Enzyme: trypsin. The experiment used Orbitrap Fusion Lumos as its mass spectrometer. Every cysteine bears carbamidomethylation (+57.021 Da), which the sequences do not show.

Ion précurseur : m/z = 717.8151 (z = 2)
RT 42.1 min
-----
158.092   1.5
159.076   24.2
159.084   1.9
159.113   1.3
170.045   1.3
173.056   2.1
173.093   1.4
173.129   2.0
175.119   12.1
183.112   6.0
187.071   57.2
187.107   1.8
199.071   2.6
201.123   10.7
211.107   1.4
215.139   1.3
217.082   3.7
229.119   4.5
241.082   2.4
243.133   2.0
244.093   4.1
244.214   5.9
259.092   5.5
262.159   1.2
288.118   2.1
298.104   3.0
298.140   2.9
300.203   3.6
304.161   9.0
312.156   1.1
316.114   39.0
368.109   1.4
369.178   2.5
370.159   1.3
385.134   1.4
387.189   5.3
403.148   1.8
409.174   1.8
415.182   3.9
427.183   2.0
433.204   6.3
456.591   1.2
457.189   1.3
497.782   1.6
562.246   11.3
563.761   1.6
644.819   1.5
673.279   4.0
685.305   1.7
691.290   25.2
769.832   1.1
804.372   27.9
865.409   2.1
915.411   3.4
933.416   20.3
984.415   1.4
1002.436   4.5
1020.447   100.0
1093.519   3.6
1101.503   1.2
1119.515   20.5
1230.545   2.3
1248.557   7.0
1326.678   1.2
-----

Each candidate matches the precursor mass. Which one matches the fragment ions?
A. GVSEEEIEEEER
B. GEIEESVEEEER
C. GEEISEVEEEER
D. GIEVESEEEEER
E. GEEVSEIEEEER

Answer: E
Series b and y, matched ions: 8 for A, 8 for B, 10 for C, 6 for D and 13 for E.

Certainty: almost certain
Annotation:
| m/z | ion |
|---|---|
| 175.119 | y1 |
| 304.161 | y2 |
| 433.204 | y3 |
| 562.246 | y4 |
| 691.290 | y5 |
| 804.372 | y6 |
| 933.416 | y7 |
| 1020.447 | y8 |
| 1119.515 | y9 |
| 1248.557 | y10 |
| 187.071 | b2 |
| 316.114 | b3 |
| 415.182 | b4 |
| 158.092 | y1-17 |
| 673.279 | y5-18 |
| 915.411 | y7-18 |
| 1101.503 | y9-18 |
| 1230.545 | y10-18 |
| 298.104 | b3-18 |
| 984.415 | b9-18 |
| 159.076 | a2 |
| 288.118 | a3 |
| 387.189 | a4 |
| 159.113 | internal VS-28 |
| 187.107 | internal VS |
| 199.071 | internal SE-18 |
| 201.123 | internal EV-28 |
| 211.107 | internal EV-18 |
| 215.139 | internal EI-28 |
| 217.082 | internal SE |
| 229.119 | internal EV |
| 241.082 | internal EE-18 |
| 243.133 | internal EI |
| 259.092 | internal EE |